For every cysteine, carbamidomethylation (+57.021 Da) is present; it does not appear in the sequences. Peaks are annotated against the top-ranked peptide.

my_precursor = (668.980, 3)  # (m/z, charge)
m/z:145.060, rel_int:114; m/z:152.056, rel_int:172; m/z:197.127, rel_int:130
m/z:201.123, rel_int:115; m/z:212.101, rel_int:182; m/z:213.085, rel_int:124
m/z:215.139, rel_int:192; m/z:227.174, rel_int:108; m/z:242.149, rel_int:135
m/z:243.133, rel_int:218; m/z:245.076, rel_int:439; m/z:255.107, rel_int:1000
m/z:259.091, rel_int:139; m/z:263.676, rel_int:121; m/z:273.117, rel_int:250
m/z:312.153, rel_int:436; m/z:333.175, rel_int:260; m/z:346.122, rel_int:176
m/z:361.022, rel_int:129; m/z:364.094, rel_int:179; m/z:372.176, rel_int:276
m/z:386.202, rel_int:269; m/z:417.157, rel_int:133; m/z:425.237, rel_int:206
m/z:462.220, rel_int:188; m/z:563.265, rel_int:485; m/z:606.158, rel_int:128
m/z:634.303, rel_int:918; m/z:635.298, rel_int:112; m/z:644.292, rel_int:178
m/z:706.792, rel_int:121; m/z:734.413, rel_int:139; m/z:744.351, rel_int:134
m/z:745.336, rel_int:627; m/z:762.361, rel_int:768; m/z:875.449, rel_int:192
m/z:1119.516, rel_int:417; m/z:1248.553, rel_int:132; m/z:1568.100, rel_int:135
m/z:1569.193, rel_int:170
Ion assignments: 145.060 -> b1; 201.123 -> y2-NH3; 215.139 -> internal LE-CO; 242.149 -> internal QL; 243.133 -> internal LE; 245.076 -> internal ED; 255.107 -> b2-H2O; 259.091 -> internal EE; 273.117 -> b2; 333.175 -> y3; 346.122 -> internal TED; 372.176 -> internal LEE; 386.202 -> b3; 417.157 -> internal ATED; 462.220 -> y4; 563.265 -> y5; 634.303 -> y6; 644.292 -> b5; 744.351 -> y7-H2O; 745.336 -> y7-NH3; 762.361 -> y7; 875.449 -> y8; 1119.516 -> y10; 1248.553 -> y11
Likeliest peptide: (+43.01)-TQLEELEDELQATEDAK
Probability: 99%
Competing matches: none close
Modified residues: carbamylation on the N-terminus
Elemental formula: C82H133N21O37
Calculated monoisotopic mass: 2003.9171 Da
Stretches of unproven order: D8-E9, D15-K17

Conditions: The specimen is from Homo sapiens. Recorded for this sample: strain: HCA2-hTert; material: primary fibroblasts; genotype: wild type; treatment: heavy SILAC labeling (13C6 Arg, 13C6 Lys); time: 4 days of labeling; medium: SILAC MEM with 15% dialyzed FBS; setting: confluent quiescent culture; fraction: 2. The peptides result from digestion with trypsin. The method of fragmentation was HCD.